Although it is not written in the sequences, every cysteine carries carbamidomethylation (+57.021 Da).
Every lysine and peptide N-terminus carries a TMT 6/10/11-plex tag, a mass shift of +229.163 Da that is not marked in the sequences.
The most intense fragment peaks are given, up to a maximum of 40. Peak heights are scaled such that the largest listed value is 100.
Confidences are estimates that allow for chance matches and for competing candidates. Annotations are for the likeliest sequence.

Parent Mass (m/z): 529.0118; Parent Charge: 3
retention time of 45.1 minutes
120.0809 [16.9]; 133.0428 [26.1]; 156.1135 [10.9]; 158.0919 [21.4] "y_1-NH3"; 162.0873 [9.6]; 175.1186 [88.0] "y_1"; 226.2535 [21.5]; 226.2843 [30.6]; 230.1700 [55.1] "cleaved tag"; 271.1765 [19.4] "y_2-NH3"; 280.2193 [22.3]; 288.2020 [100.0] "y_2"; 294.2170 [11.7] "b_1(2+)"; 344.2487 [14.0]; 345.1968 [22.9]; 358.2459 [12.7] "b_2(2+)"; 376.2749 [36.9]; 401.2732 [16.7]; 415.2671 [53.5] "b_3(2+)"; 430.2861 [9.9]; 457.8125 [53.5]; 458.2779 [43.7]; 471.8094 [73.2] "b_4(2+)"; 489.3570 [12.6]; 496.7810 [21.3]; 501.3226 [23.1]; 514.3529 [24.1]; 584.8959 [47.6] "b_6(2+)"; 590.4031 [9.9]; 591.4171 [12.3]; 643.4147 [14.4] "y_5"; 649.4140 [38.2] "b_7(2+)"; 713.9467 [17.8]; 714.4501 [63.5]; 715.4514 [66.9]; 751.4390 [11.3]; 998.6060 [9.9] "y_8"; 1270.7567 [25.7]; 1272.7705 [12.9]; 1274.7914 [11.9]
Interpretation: KQNLLLELR
Posterior probability: 99%
Mods: only the fixed ones; Chemical formula: C66[13C]8H131N17[15N]2O18; Precursor mass error: +0.4 ppm; Matched intensity: 46%; Bonds covered: 7 of 8; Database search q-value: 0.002; Source protein: BBSome complex member BBS2 (BBS2, Q9BXC9); Position in protein: 345-353

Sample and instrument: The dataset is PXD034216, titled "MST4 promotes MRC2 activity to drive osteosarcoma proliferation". organism=Homo sapiens. The sample: strain: SaOS-2; material: osteosarcoma cells; tmt mix: MST4 overexpression and empty vector control, three replicates each. Proteolytic enzyme: trypsin. The spectra come from Orbitrap Fusion, and fragmentation was by HCD.